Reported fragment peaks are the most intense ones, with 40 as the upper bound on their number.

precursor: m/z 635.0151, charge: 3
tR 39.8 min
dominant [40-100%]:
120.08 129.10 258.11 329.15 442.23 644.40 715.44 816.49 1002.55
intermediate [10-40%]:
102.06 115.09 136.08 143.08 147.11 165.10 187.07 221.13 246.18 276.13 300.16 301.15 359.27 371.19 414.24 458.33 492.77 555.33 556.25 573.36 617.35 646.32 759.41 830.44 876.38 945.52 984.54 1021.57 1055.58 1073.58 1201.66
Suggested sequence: AADAILFGAAGETAADVIVK
How sure: 0.99
Next best: none
Modified residues: none
Chemical formula: C85H139N21O28
Calculated mass: 1902.0098 Da
Precursor error: +7.2 ppm
Explained intensity: 87%
Backbone bonds with an ion: 17 of 19
Protein match: 3-isopropylmalate dehydrogenase (leuB, Q6LZT4)
Residues: 60-79
Organism: Methanococcus maripaludis
Neutral mass: 1902.023 Da
Residues whose order the peaks leave open: L6-F7
Peak assignments: 120.08 (Imm-F), 644.40 (y6), 816.49 (y8), 715.44 (y7), 329.15 (b4), 258.11 (b3), 1002.55 (y10), 129.10 (y1-H2O), 442.23 (b5), 115.09 (a2), 143.08 (b2), 1073.58 (y11), 573.36 (y5), 414.24 (a5), 246.18 (y2), 147.11 (y1), 984.54 (y10-H2O), 945.52 (y9), 102.06 (Imm-E), 187.07 (internal AD), 759.41 (b8), 359.27 (y3), 830.44 (b9), 1201.66 (y13), 371.19 (internal ADAI), 300.16 (internal DAI), 301.15 (a4), 276.13 (internal FGA), 492.77 (y10-H2O^2+), 458.33 (y4), 1055.58 (y11-H2O)

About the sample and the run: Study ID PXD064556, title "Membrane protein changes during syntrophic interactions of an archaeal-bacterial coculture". The study covers Nitratidesulfovibrio vulgaris str. Hildenborough and Methanococcus maripaludis S2. Recorded for this sample: treatment: monoculture; material: whole cells; medium: CCMA medium, anaerobic, 37 °C; time: stationary phase. The sample was digested using trypsin. Spectra from Orbitrap Exploris 480, fragmentation method HCD.